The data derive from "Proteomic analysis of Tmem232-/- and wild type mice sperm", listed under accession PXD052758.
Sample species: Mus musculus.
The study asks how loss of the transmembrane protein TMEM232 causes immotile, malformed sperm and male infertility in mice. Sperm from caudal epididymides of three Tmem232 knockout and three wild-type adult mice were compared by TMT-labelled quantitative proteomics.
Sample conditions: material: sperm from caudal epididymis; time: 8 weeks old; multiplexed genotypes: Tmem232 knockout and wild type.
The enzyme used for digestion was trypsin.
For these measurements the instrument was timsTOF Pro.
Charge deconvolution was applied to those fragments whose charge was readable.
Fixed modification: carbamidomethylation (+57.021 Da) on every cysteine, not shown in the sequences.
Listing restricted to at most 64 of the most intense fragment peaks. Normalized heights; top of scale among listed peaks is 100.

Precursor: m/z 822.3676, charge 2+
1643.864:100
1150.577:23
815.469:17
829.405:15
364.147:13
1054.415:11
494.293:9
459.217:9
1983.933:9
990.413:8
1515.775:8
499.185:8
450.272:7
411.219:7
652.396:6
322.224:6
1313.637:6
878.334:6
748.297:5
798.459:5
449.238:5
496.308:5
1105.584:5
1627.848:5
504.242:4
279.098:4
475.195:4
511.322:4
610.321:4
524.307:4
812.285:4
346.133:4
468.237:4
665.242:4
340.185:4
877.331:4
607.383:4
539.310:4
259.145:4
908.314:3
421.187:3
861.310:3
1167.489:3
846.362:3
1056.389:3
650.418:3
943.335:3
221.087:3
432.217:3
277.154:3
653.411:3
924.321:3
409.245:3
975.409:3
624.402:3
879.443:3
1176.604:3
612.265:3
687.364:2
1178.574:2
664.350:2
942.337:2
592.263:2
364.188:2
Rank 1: FTDLLLEM[+15.9949]DENCK
Certainty: probable
Calculated mass: 1642.7219 Da
Mass error: -0.7 ppm
Protein: CUB and zona pellucida-like domain-containing protein 1 (Cuzd1, P70412)
Organism: Mus musculus
Precursor neutral mass: 1642.721 Da
Order not shown by the fragments: F1-D3, L6-E7, D9-E10, N11-K13
Peaks accounted for: y3 at 421.19; y5 at 665.24; y6 at 812.29; y8 at 1054.42; y9 at 1167.49; b3 at 364.15; y7-CH4SO at 877.33; y8-CH4SO at 990.41; b3-H2O at 346.13; b4-H2O at 459.22